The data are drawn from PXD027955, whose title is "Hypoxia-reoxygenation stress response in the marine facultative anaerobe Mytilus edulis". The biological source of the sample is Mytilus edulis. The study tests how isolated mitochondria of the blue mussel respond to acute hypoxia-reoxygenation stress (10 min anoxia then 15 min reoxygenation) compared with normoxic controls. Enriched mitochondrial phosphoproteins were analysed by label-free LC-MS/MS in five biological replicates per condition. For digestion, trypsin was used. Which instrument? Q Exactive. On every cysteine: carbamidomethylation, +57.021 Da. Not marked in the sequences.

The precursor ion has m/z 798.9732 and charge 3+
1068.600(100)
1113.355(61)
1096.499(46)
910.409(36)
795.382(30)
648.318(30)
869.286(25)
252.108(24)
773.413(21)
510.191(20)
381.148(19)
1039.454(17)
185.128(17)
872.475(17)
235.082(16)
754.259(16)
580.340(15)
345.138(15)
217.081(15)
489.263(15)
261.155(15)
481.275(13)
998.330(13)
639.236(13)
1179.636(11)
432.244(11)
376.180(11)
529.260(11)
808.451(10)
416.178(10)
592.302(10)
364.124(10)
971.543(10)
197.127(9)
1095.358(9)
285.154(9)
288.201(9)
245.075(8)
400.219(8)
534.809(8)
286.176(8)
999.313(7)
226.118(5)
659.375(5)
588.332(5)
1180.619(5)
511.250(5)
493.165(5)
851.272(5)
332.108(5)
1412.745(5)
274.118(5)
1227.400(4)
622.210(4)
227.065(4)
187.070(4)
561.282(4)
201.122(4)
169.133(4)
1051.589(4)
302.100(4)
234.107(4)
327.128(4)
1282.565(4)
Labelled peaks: y4 432.24; y5 +E 561.28; y6 +S 648.32; y7 +F 795.38; y8 +D 910.41; y9 +E 1039.45; y11 +WG 1282.57; b2 +NH 252.11; b3 +E 381.15; b4 +E 510.19; b5 +E 639.24; b6 +D 754.26; b7 +D 869.29; b8 +E 998.33; b9 +D 1113.36; b2-NH3 235.08; b3-NH3 364.12; b4-NH3 493.17; b5-NH3 622.21; b7-H2O 851.27; int GE 187.07; int SE 217.08; int ED-H2O 227.07; int ED 245.08; int GED 302.10; int SED 332.11
Possible sequences:
#1 NHEEEDDEDWGEDFSEDAVK | 0.99
Modifications: none | Calculated mass: 2393.9044 Da | Share of listed intensity explained: 46% | Cleavages seen: 14 of 19 | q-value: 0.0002 | Protein: Eukaryotic translation initiation factor 5 (MEDL_11671, A0A8S3QMP5) | Protein's organism: Mytilus edulis | Neutral mass: 2393.898 Da | Order not fixed by the main ion series: N1-H2, W10-G11, D17-K20